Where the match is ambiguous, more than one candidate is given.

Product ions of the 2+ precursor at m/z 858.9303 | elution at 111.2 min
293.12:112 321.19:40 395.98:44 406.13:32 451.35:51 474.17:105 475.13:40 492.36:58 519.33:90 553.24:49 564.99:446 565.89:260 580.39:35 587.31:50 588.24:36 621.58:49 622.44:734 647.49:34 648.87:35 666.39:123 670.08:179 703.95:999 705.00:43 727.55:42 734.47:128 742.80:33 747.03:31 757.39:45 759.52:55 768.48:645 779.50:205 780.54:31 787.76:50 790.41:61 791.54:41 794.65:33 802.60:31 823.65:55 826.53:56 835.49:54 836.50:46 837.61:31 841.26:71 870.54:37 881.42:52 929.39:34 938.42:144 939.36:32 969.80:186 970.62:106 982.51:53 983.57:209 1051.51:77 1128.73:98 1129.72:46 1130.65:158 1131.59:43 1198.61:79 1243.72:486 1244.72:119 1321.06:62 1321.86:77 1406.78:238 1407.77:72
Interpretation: [+304.2071]-DVFLGM[+15.9949]FLYEY (99%)
PTMs: a TMTpro tag on the N-terminus and oxidation on M6
Chemical formula: C77[13C]7H118N12[15N]2O22S
Precursor error: +1.1 ppm
Share of listed intensity explained: 34%
Bonds covered: 8 of 10
From protein: Albumin (ALB, P02768)
Residues: 348-358
Identified fragments:
293.12 112 y2-H2O
321.19 40 ?
395.98 44 ?
406.13 32 ?
451.35 51 ?
474.17 105 y3
475.13 40 y3 13C
492.36 58 ?
519.33 90 b2
553.24 49 ?
564.99 446 ?
565.89 260 ?
580.39 35 ?
587.31 50 y4
588.24 36 ?
621.58 49 ?
622.44 734 ?
647.49 34 ?
648.87 35 ?
666.39 123 b3
670.08 179 ?
703.95 999 ?
705.00 43 ?
727.55 42 ?
734.47 128 y5
742.80 33 ?
747.03 31 ?
757.39 45 ?
759.52 55 ?
768.48 645 ?
779.50 205 b4
780.54 31 b4 13C
787.76 50 ?
790.41 61 ?
791.54 41 ?
794.65 33 ?
802.60 31 ?
823.65 55 ?
826.53 56 ?
835.49 54 ?
836.50 46 b5
837.61 31 b5 13C
841.26 71 ?
870.54 37 ?
881.42 52 y6
929.39 34 ?
938.42 144 y7
939.36 32 y7 13C
969.80 186 ?
970.62 106 ?
982.51 53 ?
983.57 209 b6
1051.51 77 y8
1128.73 98 ?
1129.72 46 ?
1130.65 158 b7
1131.59 43 b7 13C
1198.61 79 y9
1243.72 486 b8
1244.72 119 b8 13C
1321.06 62 ?
1321.86 77 ?
1406.78 238 b9
1407.77 72 b9 13C

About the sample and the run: This sample is of Homo sapiens origin. The sample: material: retina (macular punch inferior to fovea); mixed in multiplex: post-mortem interval 12 h and 18 h, 7 donors; fraction: high pH fraction 29% acetonitrile. Proteins were subjected to digestion with trypsin. The instrument was Orbitrap Eclipse, and the fragmentation method was CID. Fragment m/z values are accurate only to about 0.5.